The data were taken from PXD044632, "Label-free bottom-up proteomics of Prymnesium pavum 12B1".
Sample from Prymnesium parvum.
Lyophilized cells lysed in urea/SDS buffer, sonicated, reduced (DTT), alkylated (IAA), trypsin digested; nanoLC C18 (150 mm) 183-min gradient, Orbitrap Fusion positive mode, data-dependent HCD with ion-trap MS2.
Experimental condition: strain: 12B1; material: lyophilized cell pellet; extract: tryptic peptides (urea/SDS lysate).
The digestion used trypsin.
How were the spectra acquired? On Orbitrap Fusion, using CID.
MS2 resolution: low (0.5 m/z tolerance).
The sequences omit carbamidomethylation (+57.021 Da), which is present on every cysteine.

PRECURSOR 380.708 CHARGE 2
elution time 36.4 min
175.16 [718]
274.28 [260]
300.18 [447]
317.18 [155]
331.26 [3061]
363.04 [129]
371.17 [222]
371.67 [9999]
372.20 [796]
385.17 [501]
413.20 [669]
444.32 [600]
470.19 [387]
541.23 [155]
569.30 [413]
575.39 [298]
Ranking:
* QGMLGVR: 99%
Elemental formula: C31H57N11O9S
Explained intensity: 90%
Cleavages seen: 5 of 6
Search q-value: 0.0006
Protein: 40S ribosomal protein S3 (AB1Y20_010291, A0AB34K8H5)
Location: 179-185
Protein's organism: Prymnesium parvum
Measured neutral mass: 759.401 Da
Fragment annotation: 175.16 -> y1, 274.28 -> y2, 300.18 -> b3-NH3, 317.18 -> b3, 331.26 -> y3, 371.67 -> precursor-H2O^2, 413.20 -> b4-NH3, 444.32 -> y4, 470.19 -> b5-NH3, 569.30 -> b6-NH3, 575.39 -> y5